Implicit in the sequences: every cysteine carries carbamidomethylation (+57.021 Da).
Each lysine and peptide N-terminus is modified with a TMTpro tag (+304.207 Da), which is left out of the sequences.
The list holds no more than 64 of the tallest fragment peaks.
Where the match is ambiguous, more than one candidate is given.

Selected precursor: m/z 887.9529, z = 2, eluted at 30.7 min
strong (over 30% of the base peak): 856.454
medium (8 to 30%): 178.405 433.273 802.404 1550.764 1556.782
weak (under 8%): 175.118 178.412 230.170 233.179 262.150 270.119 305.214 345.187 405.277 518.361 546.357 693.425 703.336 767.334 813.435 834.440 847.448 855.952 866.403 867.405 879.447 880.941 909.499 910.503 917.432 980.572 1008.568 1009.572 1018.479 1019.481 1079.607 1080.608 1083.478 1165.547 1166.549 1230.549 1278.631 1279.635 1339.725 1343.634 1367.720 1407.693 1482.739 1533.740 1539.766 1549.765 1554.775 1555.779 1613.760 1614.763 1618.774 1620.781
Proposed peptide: QLFTDVATGEM[Oxidation]SR [90%]
Modified residues: oxidation on M11
Molecular formula: C69[13C]7H124N18[15N]2O26S
Mass error: +1.2 ppm
Bond coverage: 8 of 12
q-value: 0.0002
Order not shown by the fragments: T4-D5, T8-M11
Explained peaks: b1 at 433.273, y8-64 at 802.404, b5 13C at 910.503, b5 at 909.499, prec-64^2+ at 855.952, b2 at 546.357, b3 at 693.425, y1 at 175.118, y3-64 at 345.187, b6 13C at 1009.572, y11-64 at 1165.547, a1 at 405.277, y12-64 at 1278.631, y8 at 866.403, y2 at 262.150, y10-64 at 1018.479, b6 at 1008.568, intact tag at 305.214, b7 at 1079.607, a6 at 980.572, y9-64 at 917.432, y7-64 at 703.336, a2 at 518.361, y7 at 767.334

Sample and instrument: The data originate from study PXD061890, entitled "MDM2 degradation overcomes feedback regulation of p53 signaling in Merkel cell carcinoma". organism=Homo sapiens. Digestion: trypsin. The instrument was Orbitrap Fusion Lumos, and the fragmentation method was HCD.